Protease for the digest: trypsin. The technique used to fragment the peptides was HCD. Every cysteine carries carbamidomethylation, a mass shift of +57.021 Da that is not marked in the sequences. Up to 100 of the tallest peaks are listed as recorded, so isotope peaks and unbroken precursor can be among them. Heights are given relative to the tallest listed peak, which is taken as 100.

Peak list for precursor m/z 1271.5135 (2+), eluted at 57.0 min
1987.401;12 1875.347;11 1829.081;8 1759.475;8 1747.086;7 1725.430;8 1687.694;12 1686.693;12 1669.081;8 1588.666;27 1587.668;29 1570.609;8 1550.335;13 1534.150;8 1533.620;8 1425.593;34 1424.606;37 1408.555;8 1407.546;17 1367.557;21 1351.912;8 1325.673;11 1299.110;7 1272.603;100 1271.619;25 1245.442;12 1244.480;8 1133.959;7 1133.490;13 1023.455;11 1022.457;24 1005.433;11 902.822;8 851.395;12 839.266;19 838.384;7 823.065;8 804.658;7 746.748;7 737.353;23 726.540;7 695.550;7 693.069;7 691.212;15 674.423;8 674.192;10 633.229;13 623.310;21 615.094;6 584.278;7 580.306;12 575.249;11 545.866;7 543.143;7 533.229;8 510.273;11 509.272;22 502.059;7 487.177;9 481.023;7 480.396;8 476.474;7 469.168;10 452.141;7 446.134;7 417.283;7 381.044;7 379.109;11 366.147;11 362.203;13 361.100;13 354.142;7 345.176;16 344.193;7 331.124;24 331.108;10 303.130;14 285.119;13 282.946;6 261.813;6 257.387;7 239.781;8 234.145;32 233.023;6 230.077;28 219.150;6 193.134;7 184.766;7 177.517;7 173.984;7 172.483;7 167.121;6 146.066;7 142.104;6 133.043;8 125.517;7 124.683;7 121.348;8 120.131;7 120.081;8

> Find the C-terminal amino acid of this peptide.
The residue is lysine (K).

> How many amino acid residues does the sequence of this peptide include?
The peptide has 22 residues.

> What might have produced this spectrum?
DNTCSMFVYGGCQGNNNNFQSK
Conf.: almost certain, 99%

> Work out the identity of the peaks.
234.145 = y_2, 362.203 = y_3, 509.272 = y_4, 623.310 = y_5, 737.353 = y_6, 851.395 = y_7, 1022.457 = y_9, 1367.557 = y_12, 1424.606 = y_13, 1587.668 = y_14, 1686.693 = y_15, 230.077 = b_2, 331.124 = b_3, 344.193 = y_3-H2O, 345.176 = y_3-NH3, 1005.433 = y_9-NH3, 1133.490 = y_10-NH3, 1407.546 = y_13-NH3, 1570.609 = y_14-NH3, 691.212 = b_6-H2O, 839.266 = b_7-NH3, 303.130 = a_3, 361.100 = internal-CSM-H2O, 366.147 = internal-SMF, 379.109 = internal-CSM, 120.081 = imm(F), 133.043 = imm(C(cam)), 510.273 = y_4 M+1, 1023.455 = y_9 M+1, 1408.555 = y_13-NH3 M+1, 1588.666 = y_14 M+1, 1687.694 = y_15 M+1

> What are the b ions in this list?
b2 and b3.